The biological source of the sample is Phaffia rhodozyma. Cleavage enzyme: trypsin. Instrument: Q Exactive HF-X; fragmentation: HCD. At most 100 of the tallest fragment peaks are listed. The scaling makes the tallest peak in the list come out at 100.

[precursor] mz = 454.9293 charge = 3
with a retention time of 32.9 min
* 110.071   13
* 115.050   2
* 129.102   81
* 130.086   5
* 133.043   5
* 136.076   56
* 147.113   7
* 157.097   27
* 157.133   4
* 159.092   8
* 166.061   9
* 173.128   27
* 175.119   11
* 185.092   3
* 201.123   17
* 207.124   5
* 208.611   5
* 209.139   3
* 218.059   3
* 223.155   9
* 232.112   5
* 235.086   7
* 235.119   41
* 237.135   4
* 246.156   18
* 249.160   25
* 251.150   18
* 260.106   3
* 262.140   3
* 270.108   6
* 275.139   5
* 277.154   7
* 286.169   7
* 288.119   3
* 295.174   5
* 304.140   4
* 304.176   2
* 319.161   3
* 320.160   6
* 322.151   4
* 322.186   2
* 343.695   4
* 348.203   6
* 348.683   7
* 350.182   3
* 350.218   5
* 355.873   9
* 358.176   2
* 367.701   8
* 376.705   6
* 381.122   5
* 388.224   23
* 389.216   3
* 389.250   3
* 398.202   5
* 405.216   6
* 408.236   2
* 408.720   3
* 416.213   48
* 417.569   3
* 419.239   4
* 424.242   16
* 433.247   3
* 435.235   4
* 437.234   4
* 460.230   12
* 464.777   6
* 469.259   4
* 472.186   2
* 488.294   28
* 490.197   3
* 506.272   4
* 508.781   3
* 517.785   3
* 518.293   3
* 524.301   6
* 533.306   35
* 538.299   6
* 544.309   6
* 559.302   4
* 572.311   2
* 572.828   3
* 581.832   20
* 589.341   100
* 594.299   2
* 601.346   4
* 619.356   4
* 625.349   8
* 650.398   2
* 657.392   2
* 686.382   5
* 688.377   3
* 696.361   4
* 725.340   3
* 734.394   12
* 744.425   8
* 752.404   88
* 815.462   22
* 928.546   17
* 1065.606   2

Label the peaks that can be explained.
147.113 y1 +K, 262.140 y2 +D, 319.161 y3 +G, 416.213 y4 +P, 208.611 y4++, 544.309 y5 +K, 657.392 y6 +L, 744.425 y7 +S, 815.462 y8 +A, 408.236 y8++, 928.546 y9 +L, 464.777 y9++, 1065.606 y10 +H, 533.306 y10++, 355.873 y10+++, 581.832 y11++ +P, 388.224 y11+++, 625.349 y12++ +S, 201.123 b2 +IS, 435.235 b4 +PH, 619.356 b6 +LA, 129.102 y1-H2O, 130.086 y1-NH3, 398.202 y4-H2O, 524.301 y10-H2O++, 572.828 y11-H2O++, 601.346 b6-H2O, 688.377 b7-H2O, 173.128 a2, 270.108 int PGD, 304.140 int SPH-H2O, 322.151 int SPH, 322.186 int HLA, 348.203 int PHL, 419.239 int PHLA, 506.272 int PHLAS, 110.071 imm(H)

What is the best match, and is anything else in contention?
  ISPHLASLKPGDK	0.99